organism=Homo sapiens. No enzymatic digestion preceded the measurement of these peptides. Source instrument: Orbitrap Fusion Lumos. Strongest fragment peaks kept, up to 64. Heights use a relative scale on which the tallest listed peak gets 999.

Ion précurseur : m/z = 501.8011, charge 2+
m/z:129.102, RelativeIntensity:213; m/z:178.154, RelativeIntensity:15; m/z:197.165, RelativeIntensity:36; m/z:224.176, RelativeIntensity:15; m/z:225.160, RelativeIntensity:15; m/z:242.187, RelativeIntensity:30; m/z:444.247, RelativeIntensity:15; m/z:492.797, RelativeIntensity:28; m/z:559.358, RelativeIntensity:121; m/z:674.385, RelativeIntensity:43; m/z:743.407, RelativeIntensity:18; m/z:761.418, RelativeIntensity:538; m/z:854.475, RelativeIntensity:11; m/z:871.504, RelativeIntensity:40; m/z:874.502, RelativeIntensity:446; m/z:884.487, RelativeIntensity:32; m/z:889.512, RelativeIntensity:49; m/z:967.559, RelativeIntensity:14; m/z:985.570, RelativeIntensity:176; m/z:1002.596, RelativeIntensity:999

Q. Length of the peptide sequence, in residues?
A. Number of residues: 9.

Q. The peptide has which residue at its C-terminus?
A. Leucine or isoleucine (L/I)

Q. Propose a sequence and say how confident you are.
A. KLSDSRIAL [0.99]

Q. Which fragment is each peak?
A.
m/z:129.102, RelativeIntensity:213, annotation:?; m/z:178.154, RelativeIntensity:15, annotation:?; m/z:197.165, RelativeIntensity:36, annotation:?; m/z:224.176, RelativeIntensity:15, annotation:b2-H2O; m/z:225.160, RelativeIntensity:15, annotation:b2-NH3; m/z:242.187, RelativeIntensity:30, annotation:b2; m/z:444.247, RelativeIntensity:15, annotation:b4; m/z:492.797, RelativeIntensity:28, annotation:prec-H2O^2+; m/z:559.358, RelativeIntensity:121, annotation:y5; m/z:674.385, RelativeIntensity:43, annotation:y6; m/z:743.407, RelativeIntensity:18, annotation:y7-H2O; m/z:761.418, RelativeIntensity:538, annotation:y7; m/z:854.475, RelativeIntensity:11, annotation:b8-NH3; m/z:871.504, RelativeIntensity:40, annotation:b8; m/z:874.502, RelativeIntensity:446, annotation:y8; m/z:884.487, RelativeIntensity:32, annotation:?; m/z:889.512, RelativeIntensity:49, annotation:?; m/z:967.559, RelativeIntensity:14, annotation:?; m/z:985.570, RelativeIntensity:176, annotation:?; m/z:1002.596, RelativeIntensity:999, annotation:prec